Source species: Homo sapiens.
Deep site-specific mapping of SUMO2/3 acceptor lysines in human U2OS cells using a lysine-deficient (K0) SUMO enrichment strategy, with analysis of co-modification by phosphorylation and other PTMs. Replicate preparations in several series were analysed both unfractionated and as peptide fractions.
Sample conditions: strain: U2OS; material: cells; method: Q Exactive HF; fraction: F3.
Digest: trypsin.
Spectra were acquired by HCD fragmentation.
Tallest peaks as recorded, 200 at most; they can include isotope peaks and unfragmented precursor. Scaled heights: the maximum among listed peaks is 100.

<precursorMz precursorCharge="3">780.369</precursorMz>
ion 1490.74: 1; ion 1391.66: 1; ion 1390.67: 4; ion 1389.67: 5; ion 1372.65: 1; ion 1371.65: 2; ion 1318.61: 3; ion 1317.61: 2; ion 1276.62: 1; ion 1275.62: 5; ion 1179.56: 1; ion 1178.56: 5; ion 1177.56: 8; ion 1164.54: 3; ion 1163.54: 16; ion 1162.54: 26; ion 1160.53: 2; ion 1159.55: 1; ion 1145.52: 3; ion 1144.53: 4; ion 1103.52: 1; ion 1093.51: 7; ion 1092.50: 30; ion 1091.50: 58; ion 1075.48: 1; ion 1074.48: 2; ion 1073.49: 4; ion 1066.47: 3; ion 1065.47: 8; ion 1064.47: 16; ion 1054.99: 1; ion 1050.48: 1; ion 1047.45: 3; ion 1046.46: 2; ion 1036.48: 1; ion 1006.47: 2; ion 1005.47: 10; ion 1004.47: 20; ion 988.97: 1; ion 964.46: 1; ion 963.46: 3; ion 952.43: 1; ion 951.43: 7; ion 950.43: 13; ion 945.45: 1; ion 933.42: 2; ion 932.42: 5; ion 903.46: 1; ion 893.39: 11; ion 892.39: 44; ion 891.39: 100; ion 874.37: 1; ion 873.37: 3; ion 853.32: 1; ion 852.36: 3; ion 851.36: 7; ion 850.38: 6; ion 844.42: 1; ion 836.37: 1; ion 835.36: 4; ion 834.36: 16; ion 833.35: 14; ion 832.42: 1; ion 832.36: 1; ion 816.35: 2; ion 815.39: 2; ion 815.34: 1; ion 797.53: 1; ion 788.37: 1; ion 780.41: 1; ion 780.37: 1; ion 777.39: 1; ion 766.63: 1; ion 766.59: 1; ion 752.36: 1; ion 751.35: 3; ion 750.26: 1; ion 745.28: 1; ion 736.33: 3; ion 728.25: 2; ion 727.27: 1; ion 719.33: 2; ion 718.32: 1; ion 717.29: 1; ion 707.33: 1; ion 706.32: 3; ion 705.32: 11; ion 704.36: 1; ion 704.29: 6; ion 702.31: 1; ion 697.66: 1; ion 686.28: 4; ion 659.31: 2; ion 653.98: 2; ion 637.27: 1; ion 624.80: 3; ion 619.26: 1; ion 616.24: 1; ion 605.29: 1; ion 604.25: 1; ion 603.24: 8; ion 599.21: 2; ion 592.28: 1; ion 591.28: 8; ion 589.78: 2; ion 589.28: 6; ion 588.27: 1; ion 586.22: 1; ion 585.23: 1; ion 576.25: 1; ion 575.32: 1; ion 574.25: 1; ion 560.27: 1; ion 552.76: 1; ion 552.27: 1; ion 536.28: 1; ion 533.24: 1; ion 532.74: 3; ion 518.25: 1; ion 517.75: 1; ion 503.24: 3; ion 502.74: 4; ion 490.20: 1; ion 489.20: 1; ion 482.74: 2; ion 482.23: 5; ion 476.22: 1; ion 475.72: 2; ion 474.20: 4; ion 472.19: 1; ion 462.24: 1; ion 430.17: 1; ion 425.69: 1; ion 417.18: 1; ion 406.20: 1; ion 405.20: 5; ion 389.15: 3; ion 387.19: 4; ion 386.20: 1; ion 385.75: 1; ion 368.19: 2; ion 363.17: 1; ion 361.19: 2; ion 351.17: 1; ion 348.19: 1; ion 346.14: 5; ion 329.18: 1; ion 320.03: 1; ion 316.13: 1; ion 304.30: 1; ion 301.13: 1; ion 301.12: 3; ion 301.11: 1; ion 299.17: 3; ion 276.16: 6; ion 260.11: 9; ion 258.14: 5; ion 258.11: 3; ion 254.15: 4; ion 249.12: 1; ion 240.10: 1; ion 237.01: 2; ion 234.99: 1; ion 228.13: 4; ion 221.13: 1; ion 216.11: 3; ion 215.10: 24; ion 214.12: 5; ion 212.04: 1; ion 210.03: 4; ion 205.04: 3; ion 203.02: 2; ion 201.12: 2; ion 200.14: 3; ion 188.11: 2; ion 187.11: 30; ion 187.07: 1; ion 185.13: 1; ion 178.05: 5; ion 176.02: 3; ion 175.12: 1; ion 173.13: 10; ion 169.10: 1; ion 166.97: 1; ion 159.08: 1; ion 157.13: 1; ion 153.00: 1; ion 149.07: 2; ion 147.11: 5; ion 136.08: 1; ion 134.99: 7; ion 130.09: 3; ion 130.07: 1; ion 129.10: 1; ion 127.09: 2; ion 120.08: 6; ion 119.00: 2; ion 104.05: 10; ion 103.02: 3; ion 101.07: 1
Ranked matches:
1. DVMQETFVNLASIGENWEEK: very high
Modified residues: none
Chemical formula: C102H155N25O36S
Bond coverage: 18 of 19
Observed mass: 2338.085 Da
Explained peaks: 147.11 [y1] | 276.16 [y2] | 405.20 [y3] | 591.28 [y4] | 705.32 [y5] | 834.36 [y6] | 891.39 [y7] | 1004.47 [y8] | 502.74 [y8^2+] | 1091.50 [y9] | 1162.54 [y10] | 1275.62 [y11] | 1389.67 [y12] | 215.10 [b2] | 346.14 [b3] | 474.20 [b4] | 603.24 [b5] | 704.29 [b6] | 851.36 [b7] | 950.43 [b8] | 1064.47 [b9] | 1177.56 [b10] | 129.10 [y1-H2O] | 130.09 [y1-NH3] | 258.14 [y2-H2O] | 387.19 [y3-H2O] | 574.25 [y4-NH3] | 816.35 [y6-H2O] | 873.37 [y7-H2O] | 1073.49 [y9-H2O] | 1074.48 [y9-NH3] | 1144.53 [y10-H2O] | 1371.65 [y12-H2O] | 988.97 [y17-NH3^2+] | 585.23 [b5-H2O] | 586.22 [b5-NH3] | 686.28 [b6-H2O] | 833.35 [b7-H2O] | 932.42 [b8-H2O] | 1046.46 [b9-H2O] | 1047.45 [b9-NH3] | 1159.55 [b10-H2O] | 1160.53 [b10-NH3] | 1317.61 [b12-H2O] | 187.11 [a2] | 1036.48 [a9] | 780.37 [p^3+] | 157.13 [int LA-CO] | 159.08 [int AS] | 173.13 [int SI-CO] | 185.13 [int LA] | 187.07 [int GE] | 200.14 [int NL-CO] | 201.12 [int SI] | 214.12 [int VN] | 221.13 [int TF-CO] | 228.13 [int NL] | 240.10 [int QE-H2O] | 249.12 [int TF] | 258.11 [int QE] | 260.11 [int MQ] | 299.17 [int NLA] | 301.11 [int GEN] | 301.13 [int NW] | 316.13 [int WE] | 329.18 [int ASIG] | 348.19 [int TFV] | 361.19 [int FVN] | 386.20 [int NLAS] | 389.15 [int MQE] | 430.17 [int ENW] | 462.24 [int TFVN] | 490.20 [int MQET] | 101.07 [imm Q] | 104.05 [imm M] | 120.08 [imm F] | 188.11 [a2 isotope] | 216.11 [b2 isotope] | 406.20 [y3 isotope] | 503.24 [y8^2+ isotope] | 592.28 [y4 isotope] | 604.25 [b5 isotope] | 706.32 [y5 isotope] | 707.33 [y5 2nd isotope] | 835.36 [y6 isotope] | 836.37 [y6 2nd isotope] | 852.36 [b7 isotope] | 892.39 [y7 isotope] | 893.39 [y7 2nd isotope] | 933.42 [b8-H2O isotope] | 951.43 [b8 isotope] | 952.43 [b8 2nd isotope] | 1005.47 [y8 isotope] | 1006.47 [y8 2nd isotope] | 1065.47 [b9 isotope] | 1066.47 [b9 2nd isotope] | 1075.48 [y9-NH3 isotope] | 1092.50 [y9 isotope] | 1093.51 [y9 2nd isotope] | 1145.52 [y10-H2O isotope] | 1163.54 [y10 isotope] | 1164.54 [y10 2nd isotope] | 1178.56 [b10 isotope] | 1179.56 [b10 2nd isotope] | 1276.62 [y11 isotope] | 1318.61 [b12-H2O isotope] | 1372.65 [y12-H2O isotope] | 1390.67 [y12 isotope] | 1391.66 [y12 2nd isotope]